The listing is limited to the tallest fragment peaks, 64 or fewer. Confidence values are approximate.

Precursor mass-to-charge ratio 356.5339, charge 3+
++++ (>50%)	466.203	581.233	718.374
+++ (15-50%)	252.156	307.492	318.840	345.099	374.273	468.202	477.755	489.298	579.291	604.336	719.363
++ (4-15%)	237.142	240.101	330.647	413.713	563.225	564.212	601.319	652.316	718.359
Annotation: y3 +VKK (374.27), y4 +D (489.30), y5 +D (604.34), y6 +N (718.37), y8^2 +HV (477.76), y8^3 (318.84), b5 (579.29), internal-HVND (466.20)
What it could be:
* IHVNDDVKK (confident, 98%)
Formula: C46H78N14O15 | Matched intensity: 49% | Cleavages seen: 5 of 8 | Residues the ladder does not order: H2-V3, V7-K9

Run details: Cleaved with trypsin. Recorded on timsTOF HT.